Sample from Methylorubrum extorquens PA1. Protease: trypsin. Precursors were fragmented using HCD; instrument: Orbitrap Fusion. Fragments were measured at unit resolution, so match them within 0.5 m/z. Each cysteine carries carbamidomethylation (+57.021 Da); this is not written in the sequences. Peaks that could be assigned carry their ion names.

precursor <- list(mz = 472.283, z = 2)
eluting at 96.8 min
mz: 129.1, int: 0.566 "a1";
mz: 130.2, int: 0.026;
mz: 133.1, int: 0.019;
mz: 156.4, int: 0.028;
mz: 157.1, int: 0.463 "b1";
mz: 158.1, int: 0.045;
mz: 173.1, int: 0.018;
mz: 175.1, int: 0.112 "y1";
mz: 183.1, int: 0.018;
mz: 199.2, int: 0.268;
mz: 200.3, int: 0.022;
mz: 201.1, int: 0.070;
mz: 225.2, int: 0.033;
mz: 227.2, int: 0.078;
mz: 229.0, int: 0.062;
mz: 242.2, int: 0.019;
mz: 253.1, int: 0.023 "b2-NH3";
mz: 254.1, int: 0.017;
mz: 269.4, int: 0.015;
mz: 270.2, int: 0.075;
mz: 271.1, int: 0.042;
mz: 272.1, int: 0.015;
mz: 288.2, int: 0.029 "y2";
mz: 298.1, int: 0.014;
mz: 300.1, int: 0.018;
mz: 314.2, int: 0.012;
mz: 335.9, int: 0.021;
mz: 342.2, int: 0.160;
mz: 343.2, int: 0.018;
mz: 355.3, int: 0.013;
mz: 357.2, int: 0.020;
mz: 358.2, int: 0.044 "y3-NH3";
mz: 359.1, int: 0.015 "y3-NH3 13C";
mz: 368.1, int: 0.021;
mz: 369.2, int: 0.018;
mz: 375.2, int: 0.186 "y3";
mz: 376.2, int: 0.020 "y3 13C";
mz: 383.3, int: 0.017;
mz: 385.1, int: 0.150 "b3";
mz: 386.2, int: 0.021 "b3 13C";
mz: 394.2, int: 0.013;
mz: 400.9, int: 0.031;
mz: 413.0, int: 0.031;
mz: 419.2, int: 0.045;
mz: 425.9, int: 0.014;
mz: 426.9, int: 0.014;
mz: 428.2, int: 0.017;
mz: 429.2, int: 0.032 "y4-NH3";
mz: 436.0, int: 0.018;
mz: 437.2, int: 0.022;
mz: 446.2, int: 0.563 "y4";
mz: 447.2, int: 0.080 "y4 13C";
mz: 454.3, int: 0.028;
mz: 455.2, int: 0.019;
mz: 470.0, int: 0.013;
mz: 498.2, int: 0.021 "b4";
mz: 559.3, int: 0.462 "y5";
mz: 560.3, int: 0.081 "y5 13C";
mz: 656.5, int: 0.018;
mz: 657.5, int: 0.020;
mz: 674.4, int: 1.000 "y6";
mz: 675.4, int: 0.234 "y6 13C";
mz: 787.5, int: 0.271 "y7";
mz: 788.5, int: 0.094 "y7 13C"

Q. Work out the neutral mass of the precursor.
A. By the relation M = (m/z − 1.00728) × 2, M is 942.551 Da.

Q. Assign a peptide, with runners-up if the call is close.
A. {"(carb)-LIDIASIR": "85%"}

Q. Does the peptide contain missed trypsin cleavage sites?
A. The peptide contains none.